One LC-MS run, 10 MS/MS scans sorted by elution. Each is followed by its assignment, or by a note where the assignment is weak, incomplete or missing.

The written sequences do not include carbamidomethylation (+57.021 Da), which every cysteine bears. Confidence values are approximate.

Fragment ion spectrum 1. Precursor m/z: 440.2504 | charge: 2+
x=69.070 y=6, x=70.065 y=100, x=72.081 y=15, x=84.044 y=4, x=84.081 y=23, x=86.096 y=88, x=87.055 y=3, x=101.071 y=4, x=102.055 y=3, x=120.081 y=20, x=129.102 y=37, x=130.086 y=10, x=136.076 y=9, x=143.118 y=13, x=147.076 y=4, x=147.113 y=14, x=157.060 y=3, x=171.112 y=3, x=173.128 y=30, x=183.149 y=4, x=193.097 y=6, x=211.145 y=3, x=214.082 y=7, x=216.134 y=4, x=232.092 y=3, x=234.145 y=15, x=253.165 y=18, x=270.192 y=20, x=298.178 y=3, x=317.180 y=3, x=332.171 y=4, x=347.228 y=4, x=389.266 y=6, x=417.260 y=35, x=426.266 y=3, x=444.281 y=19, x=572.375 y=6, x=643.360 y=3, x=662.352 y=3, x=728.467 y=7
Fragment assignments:
147.113 → y1+ +K
234.145 → y2+ +S
129.102 → y1-H2O+
130.086 → y1-NH3+
216.134 → y2-H2O+
662.352 → y6-NH3+
173.128 → a2+
84.081 → immonium K-NH3
86.096 → immonium L/I
87.055 → immonium N
120.081 → immonium F
Call: SLNALFSK
Assignment confidence: less likely
Neutral mass: 878.486 Da

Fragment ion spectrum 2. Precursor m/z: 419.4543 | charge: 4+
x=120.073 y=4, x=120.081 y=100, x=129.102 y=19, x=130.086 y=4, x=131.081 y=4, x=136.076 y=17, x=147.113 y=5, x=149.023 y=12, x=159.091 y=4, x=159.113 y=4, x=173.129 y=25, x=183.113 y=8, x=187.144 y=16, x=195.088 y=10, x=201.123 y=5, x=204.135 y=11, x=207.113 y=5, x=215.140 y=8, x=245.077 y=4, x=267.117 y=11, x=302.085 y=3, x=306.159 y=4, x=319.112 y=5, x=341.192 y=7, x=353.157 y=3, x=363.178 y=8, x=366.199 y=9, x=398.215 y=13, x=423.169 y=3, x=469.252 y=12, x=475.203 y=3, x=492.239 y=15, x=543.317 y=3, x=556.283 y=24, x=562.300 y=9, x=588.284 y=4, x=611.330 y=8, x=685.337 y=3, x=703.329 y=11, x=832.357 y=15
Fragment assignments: none
Call: no confident match
Neutral mass: 1673.788 Da

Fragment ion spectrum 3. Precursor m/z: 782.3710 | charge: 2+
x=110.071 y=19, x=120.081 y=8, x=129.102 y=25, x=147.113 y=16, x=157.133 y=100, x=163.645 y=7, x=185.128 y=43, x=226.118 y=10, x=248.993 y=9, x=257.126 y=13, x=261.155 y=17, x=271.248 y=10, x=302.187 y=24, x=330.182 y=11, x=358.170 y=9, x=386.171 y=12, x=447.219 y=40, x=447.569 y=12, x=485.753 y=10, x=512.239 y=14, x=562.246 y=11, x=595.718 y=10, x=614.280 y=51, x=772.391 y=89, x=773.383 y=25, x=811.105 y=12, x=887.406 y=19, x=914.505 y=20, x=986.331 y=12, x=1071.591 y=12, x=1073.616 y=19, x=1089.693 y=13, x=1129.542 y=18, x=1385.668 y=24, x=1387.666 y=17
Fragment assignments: none
Call: not identified
Neutral mass: 1562.727 Da

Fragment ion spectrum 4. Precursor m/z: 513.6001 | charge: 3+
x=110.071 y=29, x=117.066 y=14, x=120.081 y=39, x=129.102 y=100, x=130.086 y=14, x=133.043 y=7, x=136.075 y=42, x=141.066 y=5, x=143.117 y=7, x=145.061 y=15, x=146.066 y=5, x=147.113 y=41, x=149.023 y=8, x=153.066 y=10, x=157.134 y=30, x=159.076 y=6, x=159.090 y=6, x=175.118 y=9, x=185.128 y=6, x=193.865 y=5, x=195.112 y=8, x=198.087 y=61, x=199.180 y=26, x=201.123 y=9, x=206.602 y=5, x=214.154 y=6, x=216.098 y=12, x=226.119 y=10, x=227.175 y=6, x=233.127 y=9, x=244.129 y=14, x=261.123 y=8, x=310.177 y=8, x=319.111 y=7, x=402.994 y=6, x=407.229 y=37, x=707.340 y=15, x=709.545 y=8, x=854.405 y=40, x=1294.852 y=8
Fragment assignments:
147.113 → y1+ +K
310.177 → y2+ +Y
407.229 → y3+ +P
707.340 → y6+ +DAN
854.405 → y7+ +F
145.061 → b2+ +GS
216.098 → b3+ +A
129.102 → y1-H2O+
130.086 → y1-NH3+
198.087 → b3-H2O+
117.066 → a2+
141.066 → SA-H2O internal
157.134 → AL-CO internal
159.076 → SA internal
185.128 → AL internal
199.180 → LI-CO internal
227.175 → LI internal
233.127 → PY-CO internal
244.129 → DK internal
261.123 → PY internal
120.081 → immonium F
136.075 → immonium Y
Call: GSALIDKFDANPYK
Assignment confidence: almost certain
Chemical formula: C70H107N17O22
Calculated mass: 1537.7777 Da
Matched intensity: 78%
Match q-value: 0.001
Neutral mass: 1537.778 Da

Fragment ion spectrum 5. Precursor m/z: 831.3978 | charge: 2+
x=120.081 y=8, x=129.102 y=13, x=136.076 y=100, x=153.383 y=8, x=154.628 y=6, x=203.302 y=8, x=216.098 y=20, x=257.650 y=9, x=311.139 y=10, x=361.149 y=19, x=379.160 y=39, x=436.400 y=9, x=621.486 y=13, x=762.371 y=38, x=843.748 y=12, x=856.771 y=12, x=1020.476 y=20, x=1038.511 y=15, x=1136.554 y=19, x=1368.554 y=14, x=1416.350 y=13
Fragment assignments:
762.371 → y7+
1136.554 → y10+ +VQF
216.098 → b2+ +NT
379.160 → b3+ +Y
129.102 → y1-H2O+
1020.476 → y9-NH3+
361.149 → b3-H2O+
311.139 → YF internal
120.081 → immonium F
136.076 → immonium Y
Call: NTYFVQFTQSNGQK
Assignment confidence: highly likely
Chemical formula: C74H108N20O24
Calculated mass: 1660.7845 Da
Matched intensity: 71%
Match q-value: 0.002
Neutral mass: 1660.781 Da

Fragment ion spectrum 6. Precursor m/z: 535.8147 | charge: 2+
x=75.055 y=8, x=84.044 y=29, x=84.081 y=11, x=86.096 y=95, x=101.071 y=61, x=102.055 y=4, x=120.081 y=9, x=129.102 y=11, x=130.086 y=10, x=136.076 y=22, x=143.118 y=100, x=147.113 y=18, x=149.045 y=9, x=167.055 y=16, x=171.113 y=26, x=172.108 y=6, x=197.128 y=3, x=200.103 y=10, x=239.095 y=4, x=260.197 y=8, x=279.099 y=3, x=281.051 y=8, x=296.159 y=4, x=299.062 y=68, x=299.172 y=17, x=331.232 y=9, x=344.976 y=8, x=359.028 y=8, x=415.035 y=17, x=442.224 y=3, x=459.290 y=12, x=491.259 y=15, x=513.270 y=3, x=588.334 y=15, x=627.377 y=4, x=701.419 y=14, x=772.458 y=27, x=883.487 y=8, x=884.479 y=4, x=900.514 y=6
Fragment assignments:
147.113 → y1+ +K
260.197 → y2+ +I
772.458 → y7+
900.514 → y8+ +Q
171.113 → b2+ +IG
299.172 → b3+ +Q
513.270 → b5+ +VD
129.102 → y1-H2O+
130.086 → y1-NH3+
883.487 → y8-NH3+
143.118 → a2+
84.044 → immonium Q-NH3
84.081 → immonium K-NH3
86.096 → immonium L/I
101.071 → immonium Q
Call: IGQVDALNIK
Assignment confidence: more likely than not
Neutral mass: 1069.615 Da

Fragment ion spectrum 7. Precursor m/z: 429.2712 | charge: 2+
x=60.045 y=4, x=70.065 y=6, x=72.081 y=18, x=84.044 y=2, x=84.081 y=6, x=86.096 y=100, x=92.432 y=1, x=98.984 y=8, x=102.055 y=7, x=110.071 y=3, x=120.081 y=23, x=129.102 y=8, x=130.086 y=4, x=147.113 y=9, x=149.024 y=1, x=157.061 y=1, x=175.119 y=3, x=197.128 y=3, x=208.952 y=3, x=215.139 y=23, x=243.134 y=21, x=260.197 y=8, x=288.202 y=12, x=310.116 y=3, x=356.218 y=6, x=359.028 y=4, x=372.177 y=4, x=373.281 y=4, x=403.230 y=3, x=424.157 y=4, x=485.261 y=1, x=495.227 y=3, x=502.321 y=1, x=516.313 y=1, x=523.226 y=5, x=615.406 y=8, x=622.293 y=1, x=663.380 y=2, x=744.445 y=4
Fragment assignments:
147.113 → y1+ +K
260.197 → y2+ +L
373.281 → y3+ +I
502.321 → y4+ +E
615.406 → y5+ +L
744.445 → y6+ +E
243.134 → b2+ +LE
356.218 → b3+ +L
485.261 → b4+ +E
129.102 → y1-H2O+
130.086 → y1-NH3+
215.139 → a2+
372.177 → ELE internal
84.044 → immonium E-H2O
84.081 → immonium K-NH3
86.096 → immonium L/I
102.055 → immonium E
Call: LELEILK
Assignment confidence: highly likely
Chemical formula: C40H72N8O12
Calculated mass: 856.5270 Da
Matched intensity: 66%
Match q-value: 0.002
Protein's organism: Helicobacter pylori
Neutral mass: 856.528 Da

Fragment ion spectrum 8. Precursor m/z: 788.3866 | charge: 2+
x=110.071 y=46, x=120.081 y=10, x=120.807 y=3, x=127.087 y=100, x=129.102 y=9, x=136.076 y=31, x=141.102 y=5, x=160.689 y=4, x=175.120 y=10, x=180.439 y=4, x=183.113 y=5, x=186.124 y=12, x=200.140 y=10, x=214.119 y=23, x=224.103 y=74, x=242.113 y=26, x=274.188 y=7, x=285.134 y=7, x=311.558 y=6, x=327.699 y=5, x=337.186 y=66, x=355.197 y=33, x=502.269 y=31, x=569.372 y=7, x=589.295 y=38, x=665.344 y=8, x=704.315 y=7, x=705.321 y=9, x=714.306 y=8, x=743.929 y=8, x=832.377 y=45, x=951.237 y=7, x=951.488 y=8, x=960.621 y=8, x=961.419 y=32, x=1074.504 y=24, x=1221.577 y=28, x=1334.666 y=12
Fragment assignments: none
Call: unidentified
Neutral mass: 1574.759 Da

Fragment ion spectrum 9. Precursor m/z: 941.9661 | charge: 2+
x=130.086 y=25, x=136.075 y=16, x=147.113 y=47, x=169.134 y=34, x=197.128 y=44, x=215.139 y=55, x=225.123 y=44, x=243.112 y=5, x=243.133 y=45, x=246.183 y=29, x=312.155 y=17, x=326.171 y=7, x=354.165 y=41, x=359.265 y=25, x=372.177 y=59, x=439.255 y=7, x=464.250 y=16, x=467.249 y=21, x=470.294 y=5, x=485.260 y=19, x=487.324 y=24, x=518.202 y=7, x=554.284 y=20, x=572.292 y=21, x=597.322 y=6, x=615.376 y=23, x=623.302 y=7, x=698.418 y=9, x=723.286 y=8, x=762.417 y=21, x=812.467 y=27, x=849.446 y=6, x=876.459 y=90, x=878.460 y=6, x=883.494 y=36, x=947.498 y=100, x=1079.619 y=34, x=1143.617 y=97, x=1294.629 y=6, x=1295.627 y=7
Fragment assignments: none
Call: unknown
Neutral mass: 1881.918 Da

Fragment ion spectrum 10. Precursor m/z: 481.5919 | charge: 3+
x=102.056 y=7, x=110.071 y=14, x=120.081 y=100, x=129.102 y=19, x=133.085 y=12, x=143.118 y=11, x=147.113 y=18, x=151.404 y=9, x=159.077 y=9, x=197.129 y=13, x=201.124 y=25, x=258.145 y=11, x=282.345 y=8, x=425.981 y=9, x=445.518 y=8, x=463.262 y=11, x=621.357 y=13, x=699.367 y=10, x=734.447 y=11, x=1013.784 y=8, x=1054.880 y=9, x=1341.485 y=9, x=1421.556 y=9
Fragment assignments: none
Call: not identified
Neutral mass: 1441.754 Da

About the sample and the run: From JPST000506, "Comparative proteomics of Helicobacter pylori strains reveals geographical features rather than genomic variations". The sample: organism: Helicobacter pylori. Peptides were produced with trypsin as the protease.